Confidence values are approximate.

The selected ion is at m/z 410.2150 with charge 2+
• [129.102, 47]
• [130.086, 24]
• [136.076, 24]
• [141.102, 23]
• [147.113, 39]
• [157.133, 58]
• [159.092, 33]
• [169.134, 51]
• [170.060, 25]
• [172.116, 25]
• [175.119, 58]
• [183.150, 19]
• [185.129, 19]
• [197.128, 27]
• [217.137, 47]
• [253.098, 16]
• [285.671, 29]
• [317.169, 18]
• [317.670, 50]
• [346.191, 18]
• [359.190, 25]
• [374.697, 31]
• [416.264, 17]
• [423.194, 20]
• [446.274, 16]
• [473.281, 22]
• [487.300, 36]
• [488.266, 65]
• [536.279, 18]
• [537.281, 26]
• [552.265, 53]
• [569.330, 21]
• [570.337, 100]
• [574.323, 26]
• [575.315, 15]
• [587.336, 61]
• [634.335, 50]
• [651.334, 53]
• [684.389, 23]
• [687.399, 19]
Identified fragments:
ion	m/z
y1 +R	175.119
y4 +MM(ox)V	552.265
y5 +V	651.334
y6²⁺ +P	374.697
y4-CH4SO	488.266
y5-CH4SO	587.336
y6-CH4SO	684.389
a2	141.102
Plausible peptides:
1. APVMM(ox)VR (moderate, 70%)
2. APVM(ox)MVR (very low, 30%)
Protein match: Glutamate--cysteine ligase EgtA (egtA, P9WPK7) | Taxon: Mycobacterium tuberculosis | Precursor neutral mass: 818.415 Da

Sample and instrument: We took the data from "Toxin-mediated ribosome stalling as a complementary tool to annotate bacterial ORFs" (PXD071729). Organism: Mycobacterium tuberculosis H37Rv. The enzyme used for digestion was trypsin. Mass spectrometer: Orbitrap Eclipse.